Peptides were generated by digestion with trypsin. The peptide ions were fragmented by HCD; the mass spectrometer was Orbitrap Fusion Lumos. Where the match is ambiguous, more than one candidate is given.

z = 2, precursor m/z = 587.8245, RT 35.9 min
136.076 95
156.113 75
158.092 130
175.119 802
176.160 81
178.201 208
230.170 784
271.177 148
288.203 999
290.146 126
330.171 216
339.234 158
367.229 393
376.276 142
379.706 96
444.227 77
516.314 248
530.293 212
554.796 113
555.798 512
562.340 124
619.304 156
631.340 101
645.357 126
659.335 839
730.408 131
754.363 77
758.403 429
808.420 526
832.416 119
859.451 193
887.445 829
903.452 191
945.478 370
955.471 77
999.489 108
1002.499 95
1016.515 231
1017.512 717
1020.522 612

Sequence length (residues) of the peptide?
Peptide length = 7 residues.

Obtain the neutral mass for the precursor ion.
1173.634 Da, where the mass equals 2 times (m/z − 1.00728).

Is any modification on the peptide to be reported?
Yes, this peptide has a TMT 6/10/11-plex tag on the N-terminus.

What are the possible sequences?
(tmt)-HYEVEIR [firm, 99%]

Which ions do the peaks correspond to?
288.203 is y2; 659.335 is b3; 887.445 is b5; 175.119 is y1; 230.170 is tag ion; 808.420 is y6; 758.403 is b4; 367.229 is b1; 516.314 is y4; 530.293 is b2; 859.451 is a5; 339.234 is a1; 271.177 is y2-NH3; 730.408 is a4; 158.092 is y1-NH3; 645.357 is y5; 631.340 is a3; 379.706 is b4++; 136.076 is immonium Y; 444.227 is b5++

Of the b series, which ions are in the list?
b1, b2, b3, b4 and b5.

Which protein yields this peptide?
Very-long-chain enoyl-CoA reductase (Tecr, Q9CY27), residues 3 to 9.